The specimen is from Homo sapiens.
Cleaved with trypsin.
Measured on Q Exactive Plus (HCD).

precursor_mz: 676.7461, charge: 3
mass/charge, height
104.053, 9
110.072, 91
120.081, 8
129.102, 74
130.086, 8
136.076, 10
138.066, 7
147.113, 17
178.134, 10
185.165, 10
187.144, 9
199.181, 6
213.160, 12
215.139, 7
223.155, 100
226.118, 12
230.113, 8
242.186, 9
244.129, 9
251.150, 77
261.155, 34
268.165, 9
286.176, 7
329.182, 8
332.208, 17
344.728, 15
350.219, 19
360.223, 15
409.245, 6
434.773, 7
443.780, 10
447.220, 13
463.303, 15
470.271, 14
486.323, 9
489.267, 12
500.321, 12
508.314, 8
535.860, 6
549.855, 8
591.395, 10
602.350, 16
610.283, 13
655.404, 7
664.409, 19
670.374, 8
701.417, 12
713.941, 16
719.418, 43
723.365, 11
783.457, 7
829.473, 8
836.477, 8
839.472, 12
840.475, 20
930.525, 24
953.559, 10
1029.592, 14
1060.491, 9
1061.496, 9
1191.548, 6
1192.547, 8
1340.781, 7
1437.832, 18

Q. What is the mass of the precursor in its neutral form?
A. Applying (m/z − 1.00728) × 3 yields 2027.216 Da.

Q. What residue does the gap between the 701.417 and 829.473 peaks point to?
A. Gap 128.056: glutamine (Q), residue mass 128.059.

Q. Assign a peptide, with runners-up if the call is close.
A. HIVLKPPTIVTQVIEVNK (almost certain, 99%)

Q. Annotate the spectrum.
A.
- imm(H), 110.072
- y1-H2O, 129.102
- y1-NH3, 130.086
- y1, 147.113
- int(IV-CO), 185.165
- int(TI-CO), 187.144
- int(IV), 213.160
- int(TI), 215.139
- a2, 223.155
- int(TQ), 230.113
- int(LK), 242.186
- y2-NH3, 244.129
- b2, 251.150
- y2, 261.155
- int(VTQ), 329.182
- b3-H2O, 332.208
- b6^2+, 344.728
- b3, 350.219
- y3, 360.223
- int(PPTI), 409.245
- b8-H2O^2+, 434.773
- b8^2+, 443.780
- b4, 463.303
- y4, 489.267
- b9^2+, 500.321
- int(PPTIV), 508.314
- b10^2+, 549.855
- b5, 591.395
- y5, 602.350
- b12-H2O^2+, 655.404
- b12^2+, 664.409
- y6, 701.417
- b13^2+, 713.941
- y13^2+, 719.418
- y7, 829.473
- y8, 930.525
- y9, 1029.592
- y12, 1340.781
- y13, 1437.832

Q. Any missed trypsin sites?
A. No site was missed.

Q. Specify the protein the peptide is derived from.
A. Collagen alpha-3(VI) chain (COL6A3, P12111), residues 426 to 443.

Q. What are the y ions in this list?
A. y1, y2, y3, y4, y5, y6, y7, y8, y9, y12 and y13.

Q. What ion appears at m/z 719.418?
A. m/z 719.418 is y13^2+: the last 13 residues (PPTIVTQVIEVNK), charge 2+.